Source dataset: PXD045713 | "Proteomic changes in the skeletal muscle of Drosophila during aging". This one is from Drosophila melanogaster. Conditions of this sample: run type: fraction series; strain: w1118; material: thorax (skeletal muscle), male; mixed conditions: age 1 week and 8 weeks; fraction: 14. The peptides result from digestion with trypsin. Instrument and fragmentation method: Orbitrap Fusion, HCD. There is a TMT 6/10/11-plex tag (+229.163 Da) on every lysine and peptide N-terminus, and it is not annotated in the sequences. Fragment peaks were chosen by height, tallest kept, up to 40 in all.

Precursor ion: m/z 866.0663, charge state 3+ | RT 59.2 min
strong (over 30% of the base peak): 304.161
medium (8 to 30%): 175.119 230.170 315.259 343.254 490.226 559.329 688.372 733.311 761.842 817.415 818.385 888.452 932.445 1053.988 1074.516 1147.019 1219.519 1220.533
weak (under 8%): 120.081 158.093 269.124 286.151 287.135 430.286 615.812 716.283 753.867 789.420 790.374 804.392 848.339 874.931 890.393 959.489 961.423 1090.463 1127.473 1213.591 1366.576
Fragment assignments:
120.081 Imm-F
158.093 y1-NH3
175.119 y1
230.170 cleaved tag
286.151 y2-H2O
287.135 y2-NH3
304.161 y2
315.259 a1
343.254 b1
430.286 b2
490.226 y4
559.329 b3
615.812 b9^2
688.372 b4
716.283 y6-NH3
733.311 y6
753.867 b11^2
761.842 y12^2
789.420 a5
817.415 b5
818.385 b12^2
848.339 y7
874.931 b13^2
888.452 b6
890.393 y15^2
932.445 b14^2
959.489 b7
961.423 y8
1053.988 b16^2
1074.516 b8
1090.463 y9
1127.473 y19^2
1147.019 b18^2
1213.591 b9-NH3
1366.576 y11
Matches:
- LSEEEAADRFEEIDQDADER (prob. 99%)
Chemical formula: C104[13C]4H167N28[15N]O45; Calculated mass: 2595.1775 Da; Backbone bonds with an ion: 16 of 19; Measured neutral mass: 2595.177 Da